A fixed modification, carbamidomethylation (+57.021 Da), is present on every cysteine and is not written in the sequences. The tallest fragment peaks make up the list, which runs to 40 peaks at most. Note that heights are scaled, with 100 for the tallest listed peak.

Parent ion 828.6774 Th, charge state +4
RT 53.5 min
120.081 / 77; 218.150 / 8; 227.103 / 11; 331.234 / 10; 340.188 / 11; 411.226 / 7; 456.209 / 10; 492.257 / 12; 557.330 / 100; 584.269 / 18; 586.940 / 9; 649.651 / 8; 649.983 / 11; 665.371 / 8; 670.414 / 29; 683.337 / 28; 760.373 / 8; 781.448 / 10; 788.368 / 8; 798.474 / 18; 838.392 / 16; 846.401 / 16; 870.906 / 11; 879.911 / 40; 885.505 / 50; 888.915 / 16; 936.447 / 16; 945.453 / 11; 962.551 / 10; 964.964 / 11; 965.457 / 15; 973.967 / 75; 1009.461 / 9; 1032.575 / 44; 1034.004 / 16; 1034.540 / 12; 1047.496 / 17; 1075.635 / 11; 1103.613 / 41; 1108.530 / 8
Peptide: (+42.01)-TGQEQVYYVGHSQGTTIGFIAFSQIPELAK (fairly high, 90%)
PTMs: acetylation on the N-terminus; Elemental formula: C151H227N37O47; Theoretical neutral mass: 3310.6510 Da; Share of listed intensity explained: 49%; Protein match: Lysosomal acid lipase/cholesteryl ester hydrolase (LIPA, P38571); Protein positions: 163-192; Neutral mass: 3310.680 Da; Order not shown by the fragments: T1-I20, P26-E27, A29-K30
Peak labels:
120.081 / 77 <imm(F)>; 218.150 / 8 <y2>; 227.103 / 11 <internal PE>; 331.234 / 10 <y3>; 340.188 / 11 <internal IPE>; 411.226 / 7 <internal PELA>; 456.209 / 10 <unassigned>; 492.257 / 12 <unassigned>; 557.330 / 100 <y5>; 584.269 / 18 <unassigned>; 586.940 / 9 <unassigned>; 649.651 / 8 <unassigned>; 649.983 / 11 <unassigned>; 665.371 / 8 <unassigned>; 670.414 / 29 <y6>; 683.337 / 28 <unassigned>; 760.373 / 8 <unassigned>; 781.448 / 10 <y7-NH3>; 788.368 / 8 <unassigned>; 798.474 / 18 <y7>; 838.392 / 16 <unassigned>; 846.401 / 16 <unassigned>; 870.906 / 11 <unassigned>; 879.911 / 40 <unassigned>; 885.505 / 50 <y8>; 888.915 / 16 <unassigned>; 936.447 / 16 <unassigned>; 945.453 / 11 <unassigned>; 962.551 / 10 <unassigned>; 964.964 / 11 <unassigned>; 965.457 / 15 <unassigned>; 973.967 / 75 <unassigned>; 1009.461 / 9 <unassigned>; 1032.575 / 44 <y9>; 1034.004 / 16 <unassigned>; 1034.540 / 12 <unassigned>; 1047.496 / 17 <unassigned>; 1075.635 / 11 <unassigned>; 1103.613 / 41 <y10>; 1108.530 / 8 <unassigned>

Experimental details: The biological source of the sample is Homo sapiens. Proteins were subjected to digestion with trypsin. Note that fragmentation was by HCD.